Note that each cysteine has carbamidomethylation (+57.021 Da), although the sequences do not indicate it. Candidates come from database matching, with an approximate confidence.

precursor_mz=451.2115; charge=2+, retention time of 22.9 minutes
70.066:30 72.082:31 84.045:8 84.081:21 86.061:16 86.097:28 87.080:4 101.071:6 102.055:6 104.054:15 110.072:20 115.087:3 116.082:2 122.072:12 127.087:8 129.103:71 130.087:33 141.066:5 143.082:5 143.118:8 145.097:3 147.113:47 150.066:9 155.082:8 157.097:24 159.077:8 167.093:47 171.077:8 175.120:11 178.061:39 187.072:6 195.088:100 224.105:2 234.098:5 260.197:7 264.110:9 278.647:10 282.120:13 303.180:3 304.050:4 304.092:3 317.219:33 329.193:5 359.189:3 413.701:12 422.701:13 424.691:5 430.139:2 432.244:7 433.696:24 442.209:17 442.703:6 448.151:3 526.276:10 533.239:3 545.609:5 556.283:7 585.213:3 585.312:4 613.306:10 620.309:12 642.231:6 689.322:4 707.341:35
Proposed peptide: GHSGMDGLK
Confidence: secure, 99%
Elemental formula: C36H60N12O13S | Calculated monoisotopic mass: 900.4124 Da | Mass error: -4.3 ppm | Backbone bonds with an ion: 7 of 8 | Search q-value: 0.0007 | From protein: Collagen alpha-2(I) chain (Col1a2, Q01149) | Residues: 187-195 | Protein's organism: Mus musculus | Order not shown by the fragments: G4-M5
Ion assignments: 147.113 (y1), 260.197 (y2), 317.219 (y3), 432.244 (y4), 620.309 (y6), 707.341 (y7), 422.701 (y8++), 195.088 (b2), 282.120 (b3), 585.213 (b6), 642.231 (b7), 129.103 (y1-H2O), 130.087 (y1-NH3), 413.701 (y8-H2O++), 264.110 (b3-H2O), 167.093 (a2), 442.209 (p-H2O++), 442.703 (p-NH3++), 84.081 (Imm-K-NH3), 86.097 (Imm-L/I), 104.054 (Imm-M), 110.072 (Imm-H)

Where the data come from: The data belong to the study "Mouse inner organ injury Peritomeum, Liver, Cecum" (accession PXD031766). This sample is of Mus musculus origin. The study asks how internal organs heal injuries, tracing preexisting extracellular matrix labeled with NHS-biotin (EZ-LINK) on the mesothelial surface of peritoneum, liver and cecum. Twenty-four hours after injury at a site distant from the label, labeled matrix from the original patch and from the wound was pulled down and analysed by proteomics to compare organ-specific matrix composition. Recorded for this sample: strain: C57BL/6J; genotype: wild type; material: peritoneum; site: original labeled patch; treatment: surface matrix labeling with NHS-biotin and distant injury; time: 24 hours post injury; extract: streptavidin pulldown of biotin-labeled matrix. Digestion: trypsin. Data were collected with HCD fragmentation on Q Exactive HF.